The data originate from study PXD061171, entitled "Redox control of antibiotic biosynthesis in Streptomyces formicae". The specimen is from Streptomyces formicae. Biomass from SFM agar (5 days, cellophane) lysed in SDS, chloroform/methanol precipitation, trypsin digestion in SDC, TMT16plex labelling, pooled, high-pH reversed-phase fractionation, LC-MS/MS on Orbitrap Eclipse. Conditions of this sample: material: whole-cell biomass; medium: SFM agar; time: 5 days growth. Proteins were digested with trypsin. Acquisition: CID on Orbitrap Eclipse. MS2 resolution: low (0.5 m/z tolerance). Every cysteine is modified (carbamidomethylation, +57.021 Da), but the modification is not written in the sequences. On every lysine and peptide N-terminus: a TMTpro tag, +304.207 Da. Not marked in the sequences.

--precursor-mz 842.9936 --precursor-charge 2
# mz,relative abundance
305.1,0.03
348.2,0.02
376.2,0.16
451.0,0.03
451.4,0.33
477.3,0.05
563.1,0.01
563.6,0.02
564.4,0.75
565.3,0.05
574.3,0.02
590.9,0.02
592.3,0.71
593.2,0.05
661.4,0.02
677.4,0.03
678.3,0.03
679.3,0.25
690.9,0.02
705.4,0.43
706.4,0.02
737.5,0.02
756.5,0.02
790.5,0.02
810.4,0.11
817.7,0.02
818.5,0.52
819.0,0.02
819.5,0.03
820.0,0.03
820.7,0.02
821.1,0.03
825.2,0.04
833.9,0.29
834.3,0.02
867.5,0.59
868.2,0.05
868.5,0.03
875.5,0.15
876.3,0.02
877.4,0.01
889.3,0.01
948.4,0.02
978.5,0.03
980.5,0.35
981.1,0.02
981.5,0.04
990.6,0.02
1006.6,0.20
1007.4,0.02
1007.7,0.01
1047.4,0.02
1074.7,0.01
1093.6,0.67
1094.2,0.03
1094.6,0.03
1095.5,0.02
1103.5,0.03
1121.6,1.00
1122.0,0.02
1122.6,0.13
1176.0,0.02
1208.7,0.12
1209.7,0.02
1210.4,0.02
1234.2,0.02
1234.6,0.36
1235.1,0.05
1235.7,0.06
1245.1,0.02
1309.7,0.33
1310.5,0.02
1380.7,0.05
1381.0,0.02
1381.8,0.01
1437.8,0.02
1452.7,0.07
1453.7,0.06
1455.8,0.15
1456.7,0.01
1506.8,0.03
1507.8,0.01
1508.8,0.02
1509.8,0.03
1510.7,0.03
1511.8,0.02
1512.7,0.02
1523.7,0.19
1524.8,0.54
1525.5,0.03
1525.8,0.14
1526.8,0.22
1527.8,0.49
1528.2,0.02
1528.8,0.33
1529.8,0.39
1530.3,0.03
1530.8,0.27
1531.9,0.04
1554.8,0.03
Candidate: ATDILGMDIK
Estimated confidence: firm
Modifications: only the fixed ones | Molecular formula: C62[13C]14H131N13[15N]4O22S | Calculated monoisotopic mass: 1683.9726 Da | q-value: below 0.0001 | From protein: Succinate--CoA ligase [ADP-forming] subunit beta (sucC, A0A291QEH8) | Protein positions: 72-81 | Species: Streptomyces formicae | Precursor neutral mass: 1683.973 Da | Stretches of unproven order: none
Peak identities: 348.2: a1+; 376.2: b1+; 451.4: y1+; 477.3: b2+; 564.4: y2+; 565.3: y2+ 13C; 574.3: b3-H2O+; 592.3: b3+; 593.2: b3+ 13C; 677.4: a4+; 679.3: y3+; 705.4: b4+; 706.4: b4+ 13C; 810.4: y4+; 818.5: b5+; 833.9: precursor-H2O++; 867.5: y5+; 875.5: b6+; 978.5: a7+; 980.5: y6+; 1006.6: b7+; 1007.4: b7+ 13C; 1093.6: y7+; 1103.5: b8-H2O+; 1121.6: b8+; 1208.7: y8+; 1209.7: y8+ 13C; 1234.6: b9+; 1309.7: y9+; 1310.5: y9+ 13C